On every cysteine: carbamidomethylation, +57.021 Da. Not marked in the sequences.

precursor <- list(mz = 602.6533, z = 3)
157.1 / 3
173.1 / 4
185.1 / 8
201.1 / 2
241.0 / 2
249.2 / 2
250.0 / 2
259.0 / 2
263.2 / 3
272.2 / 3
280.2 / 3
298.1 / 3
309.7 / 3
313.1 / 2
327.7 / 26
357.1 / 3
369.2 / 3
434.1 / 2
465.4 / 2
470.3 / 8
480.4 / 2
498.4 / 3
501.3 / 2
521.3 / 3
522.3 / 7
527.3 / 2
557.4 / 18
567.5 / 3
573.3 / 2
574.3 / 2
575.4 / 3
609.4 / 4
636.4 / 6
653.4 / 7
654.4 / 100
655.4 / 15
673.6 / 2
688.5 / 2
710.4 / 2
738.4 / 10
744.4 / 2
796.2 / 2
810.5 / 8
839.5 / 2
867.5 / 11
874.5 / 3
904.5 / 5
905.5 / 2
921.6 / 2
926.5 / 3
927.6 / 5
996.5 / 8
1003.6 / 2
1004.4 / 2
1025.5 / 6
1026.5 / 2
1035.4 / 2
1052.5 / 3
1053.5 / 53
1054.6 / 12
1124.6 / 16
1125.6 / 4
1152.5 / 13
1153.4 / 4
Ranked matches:
- IR[Label:13C(6)15N(4)]LESEEEGVPSTAIR[Label:13C(6)15N(4)] [very strong, 99%]
Mods: a heavy SILAC label on R2 and a heavy SILAC label on R16; Monoisotopic mass: 1804.9434 Da; Precursor mass error: -2.9 ppm; Backbone bonds with an ion: 10 of 15; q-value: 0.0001; Protein match: Cyclin-dependent kinase 1 (CDK1, P06493); Location: 35-50; Species: Homo sapiens; Observed mass: 1804.938 Da; Residues the ladder does not order: I1-E4, S12-T13, I15-R16
Ion assignments:
298.1  y2
369.2  y3
557.4  y5
654.4  y6
327.7  y6++
810.5  y8
522.3  b4
609.4  b5
738.4  b6
867.5  b7
996.5  b8
1053.5  b9
527.3  b9++
1152.5  b10
636.4  y6-H2O
921.6  y9-H2O
263.2  b2-NH3
1124.6  a10
655.4  y6 13C
1054.6  b9 13C
1153.4  b10 13C

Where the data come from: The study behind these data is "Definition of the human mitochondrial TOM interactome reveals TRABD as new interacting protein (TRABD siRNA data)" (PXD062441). In terms of species, the sample is from Homo sapiens. Recorded for this sample: strain: HEK293 Flp-In T-REx; material: whole cell lysate; medium: SILAC DMEM high glucose with 10% dialyzed FBS; time: 72 h after siRNA transfection; silac mix: TRABD siRNA versus non-targeting siRNA. For digestion, trypsin was used. Which instrument and fragmentation? Orbitrap Ascend and HCD. Fragment tolerance: 0.5 m/z.